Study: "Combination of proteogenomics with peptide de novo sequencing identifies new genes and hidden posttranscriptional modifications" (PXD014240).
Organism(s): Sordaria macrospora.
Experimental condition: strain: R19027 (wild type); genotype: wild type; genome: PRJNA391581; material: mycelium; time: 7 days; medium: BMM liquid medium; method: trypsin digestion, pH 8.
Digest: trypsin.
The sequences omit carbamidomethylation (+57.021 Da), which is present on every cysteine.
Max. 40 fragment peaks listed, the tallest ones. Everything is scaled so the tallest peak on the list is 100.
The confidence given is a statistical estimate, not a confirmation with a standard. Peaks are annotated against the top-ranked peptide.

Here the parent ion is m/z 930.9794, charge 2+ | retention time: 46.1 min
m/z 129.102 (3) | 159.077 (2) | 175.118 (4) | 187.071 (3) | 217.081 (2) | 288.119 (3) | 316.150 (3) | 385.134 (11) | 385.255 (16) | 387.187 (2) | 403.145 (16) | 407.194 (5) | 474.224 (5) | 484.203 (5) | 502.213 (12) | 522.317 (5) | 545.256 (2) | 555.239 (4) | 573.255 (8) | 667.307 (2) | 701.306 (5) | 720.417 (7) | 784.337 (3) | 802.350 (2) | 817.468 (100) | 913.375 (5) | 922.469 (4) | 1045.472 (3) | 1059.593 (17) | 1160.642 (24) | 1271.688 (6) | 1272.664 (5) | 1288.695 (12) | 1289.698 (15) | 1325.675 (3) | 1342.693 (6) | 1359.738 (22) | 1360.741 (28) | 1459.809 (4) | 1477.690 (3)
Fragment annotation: 159.077 = a(2), 175.118 = y(1), 187.071 = b(2), 217.081 = int TD, 288.119 = b(3), 316.150 = int TDV, 385.134 = b(4)-H2O, 385.255 = y(3), 387.187 = int ATDV, 403.145 = b(4), 484.203 = b(5)-H2O, 502.213 = b(5), 522.317 = y(4), 545.256 = a(6), 555.239 = b(6)-H2O, 573.255 = b(6), 701.306 = b(7), 720.417 = y(6), 784.337 = b(8)-H2O, 802.350 = b(8), 817.468 = y(7), 922.469 = parent-NH3^2, 1059.593 = y(9), 1160.642 = y(10), 1271.688 = y(11)-NH3, 1288.695 = y(11), 1289.698 = y(11)+i, 1359.738 = y(12), 1360.741 = y(12)+i
Peptide matches:
1. N(deam)ATDVAQTELPPTHPIR (confidence 99%)
PTMs: deamidation on N1 | Chemical formula: C80H129N23O28 | Theoretical neutral mass: 1859.9377 Da | Error: +3.5 ppm | Share of listed intensity explained: 89% | Bond coverage: 12 of 16 | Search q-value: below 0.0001 | Precursor neutral mass: 1859.944 Da | Order taken from the database: N1-A2, E9-L10, P12-T13, P15-I16